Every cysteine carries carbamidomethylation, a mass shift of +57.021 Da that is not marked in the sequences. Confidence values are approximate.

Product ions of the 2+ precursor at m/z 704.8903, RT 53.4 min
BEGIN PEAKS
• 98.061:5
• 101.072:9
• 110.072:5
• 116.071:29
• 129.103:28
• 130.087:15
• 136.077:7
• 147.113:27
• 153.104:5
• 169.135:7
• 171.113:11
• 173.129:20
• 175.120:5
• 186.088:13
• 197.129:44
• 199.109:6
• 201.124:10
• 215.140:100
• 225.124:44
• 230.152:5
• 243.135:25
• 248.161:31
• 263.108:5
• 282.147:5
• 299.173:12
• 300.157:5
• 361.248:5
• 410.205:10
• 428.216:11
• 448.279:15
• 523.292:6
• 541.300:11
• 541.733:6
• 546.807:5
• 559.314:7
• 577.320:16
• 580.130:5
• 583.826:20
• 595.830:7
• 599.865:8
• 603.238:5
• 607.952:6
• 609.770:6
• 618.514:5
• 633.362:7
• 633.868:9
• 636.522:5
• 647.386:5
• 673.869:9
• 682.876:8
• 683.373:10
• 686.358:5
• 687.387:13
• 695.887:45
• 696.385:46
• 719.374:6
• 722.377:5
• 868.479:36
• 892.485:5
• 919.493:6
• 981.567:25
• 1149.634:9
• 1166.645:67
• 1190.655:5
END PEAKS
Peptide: (ac)-TVGQLYKESLTK
Posterior probability: 0.80
Runners-up: other (0.20)
Explained peaks:
147.113,y1
248.161,y2
361.248,y3
448.279,y4
577.320,y5
868.479,y7
981.567,y8
1166.645,y10
583.826,y10²⁺
633.362,y11²⁺
243.135,b2
300.157,b3
428.216,b4
541.300,b5
129.103,y1-H2O
130.087,y1-NH3
230.152,y2-H2O
559.314,y5-H2O
546.807,y9-NH3²⁺
225.124,b2-H2O
282.147,b3-H2O
410.205,b4-H2O
523.292,b5-H2O
686.358,b6-H2O
116.071,a1
215.140,a2
695.887,parent-H2O²⁺
173.129,internal-SL-CO
186.088,internal-GQ
201.124,internal-SL
299.173,internal-GQL
101.072,imm(Q)
136.077,imm(Y)
633.868,y11²⁺ 13C
696.385,parent-H2O²⁺ 13C

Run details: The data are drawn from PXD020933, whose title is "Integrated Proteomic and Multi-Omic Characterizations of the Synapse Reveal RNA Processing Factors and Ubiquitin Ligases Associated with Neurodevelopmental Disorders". Species listed for the study: Homo sapiens and Mus musculus. For digestion, trypsin was used. The spectra come from Q Exactive, and fragmentation was by HCD.